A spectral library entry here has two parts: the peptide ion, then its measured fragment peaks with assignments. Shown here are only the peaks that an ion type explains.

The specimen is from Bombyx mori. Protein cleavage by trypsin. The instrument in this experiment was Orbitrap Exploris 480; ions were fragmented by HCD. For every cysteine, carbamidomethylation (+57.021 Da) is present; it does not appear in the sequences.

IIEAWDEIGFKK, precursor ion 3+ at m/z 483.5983
(159.09,999) Imm-W
(171.11,77) int(IG)
(173.09,255) int(EA-CO)
(183.08,64) int(EA-H2O)
(199.18,867) a2
(201.09,83) int(EA)
(215.14,302) int(IE-CO)
(225.12,70) int(IE-H2O)
(227.18,213) b2
(230.13,88) int(AW-CO)
(243.13,270) int(IE)
(245.08,100) int(DE)
(257.20,51) y2-H2O
(258.12,77) int(AW)
(275.21,212) y2
(276.17,74) int(FK)
(302.11,111) int(WD)
(314.17,95) int(IEA)
(333.19,69) int(GFK)
(373.15,58) int(AWD)
(422.28,59) y3
(431.16,71) int(WDE)
(479.30,392) y4
(503.26,57) y8-NH3²⁺
(511.77,60) y8²⁺
(592.38,159) y5
(602.80,65) y10-H2O²⁺
(703.42,63) y6-H2O
(721.43,175) y6
(836.45,489) y7
(1022.53,162) y8
(1093.57,145) y9
Estimated probability: 99%

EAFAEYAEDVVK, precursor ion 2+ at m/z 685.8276
(147.11,999) y1
(173.09,568) a2
(183.08,260) b2-H2O
(201.09,831) b2
(246.18,170) y2
(316.11,97) int(AED)
(330.15,377) b3-H2O
(345.25,124) y3
(348.16,304) b3
(364.15,166) int(AEY)
(401.18,141) b4-H2O
(415.18,127) int(AEDV)
(460.28,159) y4
(479.18,136) int(YAED)
(589.32,160) y5
(660.36,362) y6
(823.42,674) y7
(934.45,115) y8-H2O
(952.47,464) y8
(1023.50,468) y9
(1170.57,130) y10
Estimated probability: 99%